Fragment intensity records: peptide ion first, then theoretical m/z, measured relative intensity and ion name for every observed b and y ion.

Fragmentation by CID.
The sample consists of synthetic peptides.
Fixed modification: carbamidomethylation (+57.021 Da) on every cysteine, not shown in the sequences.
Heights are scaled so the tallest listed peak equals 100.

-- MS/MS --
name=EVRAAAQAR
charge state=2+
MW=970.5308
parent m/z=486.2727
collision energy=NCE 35
    mz 175.119 abund 3 y1
    mz 229.118 abund 2 b2
    mz 246.156 abund 2 y2
    mz 363.698 abund 5 b7++
    mz 372.217 abund 3 y7++
    mz 374.215 abund 2 y3
    mz 385.219 abund 4 b3
    mz 421.751 abund 100 y8++
    mz 445.252 abund 7 y4
    mz 456.257 abund 8 b4
    mz 516.289 abund 6 y5
    mz 527.294 abund 4 b5
    mz 587.326 abund 10 y6
    mz 598.331 abund 3 b6
    mz 726.389 abund 5 b7
    mz 797.426 abund 4 b8

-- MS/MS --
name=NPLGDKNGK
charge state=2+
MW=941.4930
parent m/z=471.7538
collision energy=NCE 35
    mz 147.113 abund 6 y1
    mz 204.134 abund 3 y2
    mz 212.103 abund 17 b2
    mz 309.664 abund 1 y6++
    mz 318.177 abund 7 y3
    mz 325.187 abund 32 b3
    mz 366.206 abund 41 y7++
    mz 382.208 abund 4 b4
    mz 398.701 abund 2 b8++
    mz 414.732 abund 86 y8++
    mz 446.272 abund 30 y4
    mz 497.235 abund 14 b5
    mz 561.299 abund 9 y5
    mz 618.321 abund 100 y6
    mz 625.330 abund 3 b6
    mz 731.405 abund 18 y7
    mz 739.373 abund 2 b7
    mz 796.395 abund 5 b8
    mz 828.457 abund 2 y8

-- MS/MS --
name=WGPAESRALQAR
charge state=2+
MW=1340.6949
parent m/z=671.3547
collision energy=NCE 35
    mz 244.108 abund 9 b2
    mz 246.156 abund 14 y2
    mz 341.161 abund 12 b3
    mz 357.722 abund 9 y6++
    mz 374.215 abund 21 y3
    mz 392.690 abund 9 b7++
    mz 401.238 abund 100 y7++
    mz 412.198 abund 8 b4
    mz 428.209 abund 5 b8++
    mz 465.759 abund 4 y8++
    mz 484.751 abund 5 b9++
    mz 487.299 abund 24 y4
    mz 501.278 abund 5 y9++
    mz 541.241 abund 91 b5
    mz 548.780 abund 13 b10++
    mz 549.804 abund 62 y10++
    mz 558.336 abund 100 y5
    mz 578.315 abund 43 y11++
    mz 584.299 abund 5 b11++
    mz 628.273 abund 12 b6
    mz 714.437 abund 7 y6
    mz 784.374 abund 82 b7
    mz 801.469 abund 37 y7
    mz 855.411 abund 9 b8
    mz 930.512 abund 3 y8
    mz 968.495 abund 23 b9
    mz 1001.549 abund 4 y9
    mz 1096.553 abund 21 b10
    mz 1098.601 abund 8 y10
    mz 1155.623 abund 1 y11
    mz 1167.591 abund 51 b11

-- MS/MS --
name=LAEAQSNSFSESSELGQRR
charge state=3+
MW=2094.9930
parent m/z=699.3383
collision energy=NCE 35
    mz 314.171 abund 6 b3
    mz 315.196 abund 1 y5++
    mz 385.208 abund 7 b4
    mz 423.233 abund 2 y7++
    mz 466.749 abund 3 y8++
    mz 513.267 abund 8 b5
    mz 531.270 abund 2 y9++
    mz 574.786 abund 5 y10++
    mz 600.299 abund 5 b6
    mz 648.321 abund 9 y11++
    mz 691.837 abund 13 y12++
    mz 748.858 abund 34 y13++
    mz 792.374 abund 92 y14++
    mz 801.374 abund 2 b8
    mz 856.403 abund 67 y15++
    mz 891.922 abund 94 y16++
    mz 948.442 abund 6 b9
    mz 956.443 abund 100 y17++
    mz 991.962 abund 15 y18++
    mz 1251.549 abund 1 b12

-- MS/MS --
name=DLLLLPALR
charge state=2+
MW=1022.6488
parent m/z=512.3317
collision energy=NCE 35
    mz 229.118 abund 22 b2
    mz 341.734 abund 1 y6++
    mz 342.202 abund 44 b3
    mz 398.276 abund 17 y7++
    mz 455.286 abund 53 b4
    mz 456.293 abund 98 y4
    mz 568.370 abund 62 b5
    mz 569.377 abund 100 y5
    mz 682.461 abund 67 y6
    mz 795.545 abund 24 y7
    mz 849.544 abund 1 b8

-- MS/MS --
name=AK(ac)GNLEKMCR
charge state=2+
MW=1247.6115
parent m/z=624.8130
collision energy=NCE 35
    mz 242.150 abund 20 b2
    mz 299.171 abund 7 b3
    mz 335.150 abund 19 y2
    mz 413.214 abund 8 b4
    mz 418.710 abund 5 y6++
    mz 457.742 abund 2 b8++
    mz 466.190 abund 40 y3
    mz 475.731 abund 6 y7++
    mz 504.242 abund 42 y8++
    mz 526.298 abund 15 b5
    mz 537.757 abund 4 b9++
    mz 589.294 abund 39 y9++
    mz 594.285 abund 60 y4
    mz 655.341 abund 10 b6
    mz 723.328 abund 41 y5
    mz 783.436 abund 5 b7
    mz 836.412 abund 26 y6
    mz 914.476 abund 11 b8
    mz 950.455 abund 15 y7
    mz 1007.476 abund 100 y8
    mz 1074.507 abund 8 b9